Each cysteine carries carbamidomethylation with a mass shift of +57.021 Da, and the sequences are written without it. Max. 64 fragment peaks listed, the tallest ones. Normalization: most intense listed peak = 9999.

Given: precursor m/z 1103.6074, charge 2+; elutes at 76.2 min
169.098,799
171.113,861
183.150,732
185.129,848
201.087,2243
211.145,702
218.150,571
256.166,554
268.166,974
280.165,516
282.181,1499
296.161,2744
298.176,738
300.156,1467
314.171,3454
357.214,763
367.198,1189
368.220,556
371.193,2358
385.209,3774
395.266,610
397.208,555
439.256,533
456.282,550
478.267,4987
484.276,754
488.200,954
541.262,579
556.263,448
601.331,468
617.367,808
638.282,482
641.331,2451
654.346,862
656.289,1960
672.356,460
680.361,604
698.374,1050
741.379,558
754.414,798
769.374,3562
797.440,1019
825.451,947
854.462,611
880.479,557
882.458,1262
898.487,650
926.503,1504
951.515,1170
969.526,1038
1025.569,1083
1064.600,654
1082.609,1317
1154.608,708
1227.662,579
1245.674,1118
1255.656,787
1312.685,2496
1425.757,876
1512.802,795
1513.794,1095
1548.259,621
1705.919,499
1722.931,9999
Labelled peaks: y2 (218.15) | y4 (478.27) | y5 (641.33) | y6 (754.41) | y7 (825.45) | y8 (926.50) | y9 (1025.57) | y10 (1154.61) | y11 (1255.66) | y12 (1312.69) | y13 (1425.76) | y14 (1512.80) | y16 (1722.93) | b2 (201.09) | b3 (314.17) | b4 (385.21) | b5 (484.28) | y16-NH3 (1705.92) | b3-H2O (296.16) | b4-H2O (367.20) | a4 (357.21) | a5 (456.28) | AV internal (171.11) | PL-CO internal (183.15) | AI internal (185.13) | PL internal (211.15) | AIA internal (256.17) | AVP internal (268.17) | PLS-H2O internal (280.17) | PLS internal (298.18) | y14 isotope (1513.79)
Interpretation: EAIAVPLSLGTEVTALYPYAK
Chance of being right: 0.99
Theoretical neutral mass: 2205.1933 Da; Explained intensity: 62%; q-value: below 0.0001; Source protein: Cyclodeaminase/cyclohydrolase family protein (FUT82_13480, A0AAE6IVW3); Residues: 113-133; Order not shown by the fragments: E1-A2, P6-L7, P18-Y19, A20-K21

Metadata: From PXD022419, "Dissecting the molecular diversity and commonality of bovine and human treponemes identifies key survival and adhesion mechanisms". Recorded for this sample: organism: Treponema phagedenis; material: cell pellet. Peptides were produced with trypsin as the protease. The instrument used was Q Exactive.